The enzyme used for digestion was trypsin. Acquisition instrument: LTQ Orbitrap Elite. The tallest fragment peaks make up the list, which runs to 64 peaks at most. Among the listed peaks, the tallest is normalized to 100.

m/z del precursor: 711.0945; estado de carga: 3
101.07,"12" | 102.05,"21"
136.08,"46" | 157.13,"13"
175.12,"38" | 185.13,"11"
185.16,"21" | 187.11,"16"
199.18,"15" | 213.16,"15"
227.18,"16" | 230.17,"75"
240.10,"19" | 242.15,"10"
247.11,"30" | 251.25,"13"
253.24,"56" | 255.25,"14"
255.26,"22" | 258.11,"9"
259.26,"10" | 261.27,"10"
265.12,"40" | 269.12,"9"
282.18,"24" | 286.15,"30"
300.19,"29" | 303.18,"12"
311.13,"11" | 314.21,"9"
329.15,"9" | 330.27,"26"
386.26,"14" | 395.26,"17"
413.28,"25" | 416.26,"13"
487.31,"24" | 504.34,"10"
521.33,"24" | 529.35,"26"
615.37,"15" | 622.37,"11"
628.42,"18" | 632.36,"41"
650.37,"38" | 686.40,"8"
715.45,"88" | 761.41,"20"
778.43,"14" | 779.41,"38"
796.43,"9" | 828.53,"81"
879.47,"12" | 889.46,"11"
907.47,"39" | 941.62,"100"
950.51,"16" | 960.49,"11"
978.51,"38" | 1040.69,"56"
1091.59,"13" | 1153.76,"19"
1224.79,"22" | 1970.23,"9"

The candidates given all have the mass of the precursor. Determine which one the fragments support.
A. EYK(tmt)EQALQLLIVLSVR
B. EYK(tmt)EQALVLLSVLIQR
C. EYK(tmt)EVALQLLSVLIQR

Choose B, EYK(tmt)EQALVLLSVLIQR. Compare the matched b and y ions: 9 for A, 16 for B and 10 for C.

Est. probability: 99%
What each peak is: 175.12: y1 | 303.18: y2 | 416.26: y3 | 529.35: y4 | 628.42: y5 | 715.45: y6 | 828.53: y7 | 941.62: y8 | 1040.69: y9 | 1153.76: y10 | 1224.79: y11 | 650.37: b3 | 779.41: b4 | 907.47: b5 | 978.51: b6 | 1091.59: b7 | 286.15: y2-17 | 632.36: b3-18 | 761.41: b4-18 | 889.46: b5-18 | 960.49: b6-18 | 102.05: a1 | 265.12: a2 | 622.37: a3 | 879.47: a5 | 950.51: a6 | 157.13: int. AL-28 | 185.13: int. AL | 185.16: int. LV-28 | 187.11: int. SV | 199.18: int. LL-28 | 213.16: int. LV | 227.18: int. LL | 240.10: int. EQ-18 | 242.15: int. IQ | 258.11: int. EQ | 282.18: int. LSV-18 | 300.19: int. LSV | 311.13: int. EQA-18 | 314.21: int. LLS | 329.15: int. EQA | 413.28: int. VLLS | 487.31: int. K(tmt)E | 521.33: int. YK(tmt) | 615.37: int. K(tmt)EQ | 686.40: int. K(tmt)EQA | 778.43: int. YK(tmt)EQ | 101.07: imm(Q) | 136.08: imm(Y) | 230.17: whole tag